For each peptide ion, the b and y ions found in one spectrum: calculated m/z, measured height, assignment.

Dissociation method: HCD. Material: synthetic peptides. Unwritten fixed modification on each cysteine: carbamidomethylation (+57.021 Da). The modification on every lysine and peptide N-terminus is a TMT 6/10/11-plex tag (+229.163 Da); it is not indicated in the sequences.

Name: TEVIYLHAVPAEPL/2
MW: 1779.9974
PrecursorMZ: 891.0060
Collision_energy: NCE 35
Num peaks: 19
132.102 8 y1
229.155 49 y2
331.218 2 b1
358.197 2 y3
460.260 10 b2
526.287 12 y5
543.313 81 b7 2+
559.329 28 b3
578.832 61 b8 2+
628.366 13 b9 2+
672.413 52 b4
712.411 1 b11 2+
776.932 1 b12 2+
825.459 2 b13 2+
835.476 78 b5
948.560 100 b6
1085.619 16 b7
1156.656 13 b8
1255.725 3 b9

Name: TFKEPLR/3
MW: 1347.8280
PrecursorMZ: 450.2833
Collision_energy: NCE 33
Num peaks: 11
175.119 58 y1
331.218 4 b1
385.256 33 y3
418.276 21 b3 2+
436.282 7 y5 2+
478.286 2 b2
482.797 100 b4 2+
509.816 10 y6 2+
514.298 1 y4
531.323 16 b5 2+
587.865 39 b6 2+

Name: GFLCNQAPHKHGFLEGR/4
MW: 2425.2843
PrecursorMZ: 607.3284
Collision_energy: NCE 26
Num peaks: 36
175.119 7 y1
232.140 18 y2
287.192 3 b1
361.183 2 y3
391.563 1 y8 3+
408.212 5 y7 2+
434.260 29 b2
437.249 6 y9 3+
469.600 23 y10 3+
474.267 4 y4
493.279 4 y11 3+
537.966 3 b10 3+
547.344 52 b3
583.652 3 b11 3+
586.841 19 y8 2+
602.659 2 b12 3+
621.336 4 y5
627.816 2 b9 2+
651.682 1 b13 3+
655.370 20 y9 2+
678.357 19 y6
703.896 100 y10 2+
707.375 26 b4
714.041 1 y16 3+
732.391 6 b15 3+
739.415 18 y11 2+
751.398 3 b16 3+
803.444 3 y12 2+
806.445 1 b10 2+
815.416 24 y7
821.418 19 b5
860.466 5 y13 2+
940.481 2 y14 2+
949.476 12 b6
1020.513 13 b7
1172.674 2 y8

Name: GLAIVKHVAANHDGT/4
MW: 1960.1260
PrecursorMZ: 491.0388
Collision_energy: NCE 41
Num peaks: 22
120.066 2 y1
287.192 4 b1
393.266 17 b7 3+
400.276 14 b2
426.288 8 b8 3+
429.173 6 y4
449.967 10 b9 3+
471.313 42 b3
473.646 6 b10 3+
511.661 8 b11 3+
520.865 100 b6 2+
543.216 2 y5
584.397 29 b4
589.395 21 b7 2+
614.253 2 y6
638.929 3 b8 2+
674.447 3 b9 2+
683.465 6 b5
685.290 5 y7
709.966 2 b10 2+
766.987 2 b11 2+
784.358 1 y8

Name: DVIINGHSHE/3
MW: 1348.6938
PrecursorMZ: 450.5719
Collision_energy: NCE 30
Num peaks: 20
148.060 10 y1
255.109 6 y4 2+
283.620 5 y5 2+
285.119 10 y2
340.641 9 y6 2+
345.197 11 b1
372.151 13 y3
397.183 7 y7 2+
444.266 71 b2
489.782 2 b7 2+
509.210 6 y4
533.298 3 b8 2+
557.350 100 b3
566.232 18 y5
601.828 4 b9 2+
670.434 15 b4
680.275 34 y6
784.477 2 b5
793.359 11 y7
841.498 3 b6

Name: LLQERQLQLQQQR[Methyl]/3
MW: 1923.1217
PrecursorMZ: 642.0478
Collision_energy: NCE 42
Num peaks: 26
189.135 100 y1
317.193 16 y2
343.254 100 b1
435.274 30 b5 2+
445.252 21 y3
456.338 88 b2
499.303 15 b6 2+
555.845 25 b7 2+
573.310 35 y4
584.397 76 b3
606.352 41 y9 2+
619.875 88 b8 2+
670.873 6 y10 2+
676.417 25 b9 2+
686.394 37 y5
713.440 43 b4
734.903 10 y11 2+
740.446 32 b10 2+
791.445 26 y12 2+
804.475 6 b11 2+
814.453 33 y6
868.504 8 b12 2+
869.541 7 b5
927.537 21 y7
1055.596 20 y8
1238.742 5 b8

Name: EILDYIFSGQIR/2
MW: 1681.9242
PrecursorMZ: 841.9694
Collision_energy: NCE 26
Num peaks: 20
175.119 19 y1
359.213 38 b1
416.262 2 y3
472.297 29 b2
473.283 6 y4
560.315 6 y5
585.381 21 b3
700.408 100 b4
707.383 25 y6
820.468 17 y7
863.471 20 b5
976.555 26 b6
983.531 95 y8
1098.558 24 y9
1123.624 14 b7
1210.656 7 b8
1211.642 31 y10
1324.726 25 y11
1395.736 8 b10
1508.820 11 b11

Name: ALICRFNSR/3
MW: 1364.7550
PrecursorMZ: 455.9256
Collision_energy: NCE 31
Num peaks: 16
175.119 33 y1
262.151 8 y2
301.207 23 b1
340.185 7 y5 2+
376.194 22 y3
414.291 100 b2
420.201 3 y6 2+
422.257 28 b5 2+
476.743 7 y7 2+
495.791 7 b6 2+
523.262 53 y4
527.375 59 b3
533.285 14 y8 2+
552.813 31 b7 2+
596.329 30 b8 2+
687.406 8 b4

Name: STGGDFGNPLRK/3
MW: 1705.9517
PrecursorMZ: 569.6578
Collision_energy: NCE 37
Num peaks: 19
317.202 8 b1
371.760 8 y4 2+
376.276 15 y1
418.250 3 b2
428.782 1 y5 2+
457.293 3 y6 2+
475.271 2 b3
530.827 100 y7 2+
532.293 3 b4
616.851 1 y9 2+
645.362 7 y10 2+
647.320 63 b5
666.349 4 b11 2+
695.886 13 y11 2+
742.514 3 y4
794.388 4 b6
851.410 12 b7
913.578 1 y6
965.453 15 b8

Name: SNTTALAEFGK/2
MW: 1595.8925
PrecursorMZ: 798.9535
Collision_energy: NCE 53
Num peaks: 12
317.202 100 b1
376.276 25 y1
431.245 83 b2
433.297 28 y2
532.293 67 b3
580.366 12 y3
633.341 73 b4
704.378 44 b5
709.408 3 y4
780.445 2 y5
817.462 13 b6
888.499 4 b7

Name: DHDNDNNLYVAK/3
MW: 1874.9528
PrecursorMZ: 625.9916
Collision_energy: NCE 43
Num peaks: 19
241.632 21 b2 2+
299.145 34 b3 2+
345.197 31 b1
356.167 38 b4 2+
376.276 47 y1
413.680 70 b5 2+
447.313 100 y2
470.702 45 b6 2+
482.256 28 b2
527.723 26 b7 2+
546.381 58 y3
584.265 4 b8 2+
597.283 33 b3
709.445 34 y4
711.326 9 b4
822.529 3 y5
826.353 12 b5
940.396 7 b6
1054.439 4 b7

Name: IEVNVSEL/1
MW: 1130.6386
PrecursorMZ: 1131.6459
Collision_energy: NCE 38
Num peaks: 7
343.254 40 b1
472.297 100 b2
571.365 30 b3
685.408 51 b4
784.477 9 b5
871.509 4 b6
1000.551 2 b7